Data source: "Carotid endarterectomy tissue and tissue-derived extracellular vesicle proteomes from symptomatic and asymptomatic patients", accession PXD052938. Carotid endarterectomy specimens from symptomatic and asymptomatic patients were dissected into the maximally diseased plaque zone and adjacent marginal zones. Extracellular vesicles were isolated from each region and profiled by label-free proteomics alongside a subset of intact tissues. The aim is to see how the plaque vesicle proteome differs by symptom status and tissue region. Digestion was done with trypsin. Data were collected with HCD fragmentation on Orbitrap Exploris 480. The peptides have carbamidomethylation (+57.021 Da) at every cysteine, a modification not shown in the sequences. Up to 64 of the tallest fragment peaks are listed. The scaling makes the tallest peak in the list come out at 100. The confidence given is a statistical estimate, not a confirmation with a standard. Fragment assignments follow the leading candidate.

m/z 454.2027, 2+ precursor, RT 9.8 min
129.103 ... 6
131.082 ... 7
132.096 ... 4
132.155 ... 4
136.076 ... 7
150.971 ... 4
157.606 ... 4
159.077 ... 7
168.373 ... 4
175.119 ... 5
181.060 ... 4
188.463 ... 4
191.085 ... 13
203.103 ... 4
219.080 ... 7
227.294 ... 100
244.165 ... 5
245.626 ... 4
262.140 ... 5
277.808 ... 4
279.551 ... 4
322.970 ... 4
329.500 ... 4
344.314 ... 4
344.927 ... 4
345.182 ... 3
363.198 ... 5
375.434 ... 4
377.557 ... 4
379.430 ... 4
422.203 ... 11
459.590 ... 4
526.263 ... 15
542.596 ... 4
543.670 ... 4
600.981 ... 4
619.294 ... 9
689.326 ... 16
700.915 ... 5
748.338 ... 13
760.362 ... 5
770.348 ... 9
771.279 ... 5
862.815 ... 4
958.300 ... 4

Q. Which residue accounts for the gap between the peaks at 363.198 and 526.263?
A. Spacing 163.065 -> tyrosine (Y), residue mass 163.063.

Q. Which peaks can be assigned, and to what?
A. 136.076 imm(Y), 175.119 y1, 191.085 a2, 219.080 b2, 363.198 y3, 422.203 parent-CH4SO++, 526.263 y4, 689.326 y5, 760.362 y6

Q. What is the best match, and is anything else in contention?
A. M(+15.99)AYYTSR
Confidence: 0.99
Runners-up: none

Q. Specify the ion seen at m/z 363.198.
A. m/z 363.198 is labelled y3, which refers to the last 3 residues (TSR), charge 1+.